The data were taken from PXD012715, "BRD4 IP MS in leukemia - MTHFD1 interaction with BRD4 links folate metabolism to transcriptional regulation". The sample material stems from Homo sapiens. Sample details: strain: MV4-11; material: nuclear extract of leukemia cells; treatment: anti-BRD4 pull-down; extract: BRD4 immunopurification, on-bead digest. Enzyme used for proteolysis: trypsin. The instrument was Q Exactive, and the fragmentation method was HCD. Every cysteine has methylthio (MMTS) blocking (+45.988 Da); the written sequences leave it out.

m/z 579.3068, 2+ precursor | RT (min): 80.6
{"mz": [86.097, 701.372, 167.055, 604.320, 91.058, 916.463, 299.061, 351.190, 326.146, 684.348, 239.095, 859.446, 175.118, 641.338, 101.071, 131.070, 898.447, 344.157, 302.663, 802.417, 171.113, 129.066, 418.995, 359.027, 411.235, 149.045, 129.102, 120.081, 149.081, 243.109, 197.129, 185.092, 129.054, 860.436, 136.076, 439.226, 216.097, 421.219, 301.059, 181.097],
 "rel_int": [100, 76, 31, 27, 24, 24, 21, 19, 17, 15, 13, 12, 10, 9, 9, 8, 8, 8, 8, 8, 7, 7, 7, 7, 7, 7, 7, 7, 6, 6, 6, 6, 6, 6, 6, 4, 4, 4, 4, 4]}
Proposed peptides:
* GAIGGTPPAFNR [99%]
Elemental formula: C51H80N16O15; Calculated monoisotopic mass: 1156.5989 Da; Protein: Non-POU domain-containing octamer-binding protein (NONO, Q15233); Position in protein: 445-456; Observed mass: 1156.599 Da; Cleavage: one end was not made by the enzyme
Fragment ions: immonium L/I at 86.097, a2 at 101.071, immonium F at 120.081, b2 at 129.066, int(IG) at 171.113, y1 at 175.118, int(GGT) at 216.097, y6²⁺ at 351.190, y8-H2O²⁺ at 421.219, b6-H2O at 439.226, y5 at 604.320, y6-NH3 at 684.348, y6 at 701.372, y7 at 802.417, y8 at 859.446, y9-H2O at 898.447, y9 at 916.463